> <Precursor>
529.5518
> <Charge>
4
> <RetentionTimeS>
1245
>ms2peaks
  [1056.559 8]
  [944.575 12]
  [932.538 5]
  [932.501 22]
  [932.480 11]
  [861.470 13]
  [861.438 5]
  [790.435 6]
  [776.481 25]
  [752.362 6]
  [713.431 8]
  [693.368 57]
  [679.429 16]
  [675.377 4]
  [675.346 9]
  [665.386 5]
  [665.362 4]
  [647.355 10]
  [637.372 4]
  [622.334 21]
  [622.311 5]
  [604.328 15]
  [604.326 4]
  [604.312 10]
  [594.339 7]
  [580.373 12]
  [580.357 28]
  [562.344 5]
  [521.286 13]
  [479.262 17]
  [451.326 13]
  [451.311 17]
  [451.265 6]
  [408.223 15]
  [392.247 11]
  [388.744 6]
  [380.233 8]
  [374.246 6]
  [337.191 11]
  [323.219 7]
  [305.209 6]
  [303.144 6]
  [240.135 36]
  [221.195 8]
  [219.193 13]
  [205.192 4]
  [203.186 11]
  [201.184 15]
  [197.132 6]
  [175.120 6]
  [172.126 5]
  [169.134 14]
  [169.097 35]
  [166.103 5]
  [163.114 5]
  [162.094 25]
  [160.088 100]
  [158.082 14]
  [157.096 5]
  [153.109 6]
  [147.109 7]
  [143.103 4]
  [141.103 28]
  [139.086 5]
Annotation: y1 +K(itraq8) 451.326, y2 +E 580.357, y3 +V 679.429, y4 +P 776.481, y4²⁺ 388.744, y6 +PA 944.575, b1 +(itraq8)-S 392.247, b2 +E 521.286, b3 +T 622.334, b4 +A 693.368, b5 +P 790.435, b6 +A 861.470, b7 +A 932.501, y2-H2O 562.344, y4-NH3²⁺ 380.233, b3-H2O 604.326, a3 594.339, internal-APA 240.135, internal-PAAPA 408.223, internal-PAAPAA 479.262
Suggested sequence: (itraq8)-SETAPAAPAAPAPVEK(itraq8) (confident)
Modifications: an iTRAQ 8-plex tag on the N-terminus and an iTRAQ 8-plex tag on K16 | Formula: C80[13C]14H155N23[15N]2O29 | Calculated monoisotopic mass: 2114.1833 Da | Precursor mass error: -2.5 ppm | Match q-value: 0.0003 | Order not shown by the fragments: P8-A10, P11-A12

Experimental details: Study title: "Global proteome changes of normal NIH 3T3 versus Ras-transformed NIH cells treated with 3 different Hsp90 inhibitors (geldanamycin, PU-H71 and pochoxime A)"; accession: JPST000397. Sample from Mus musculus. Sample conditions: material: cultured fibroblast cells; time: 24 h treatment; medium: DMEM with 10% fetal bovine serum; mixed in run: normal NIH-3T3 and Ras-transformed NIH-3T3 cells treated with vehicle (DMSO), geldanamycin, PU-H71 or pochoxime A. The protease used was trypsin. Instrument of acquisition: TripleTOF 5600.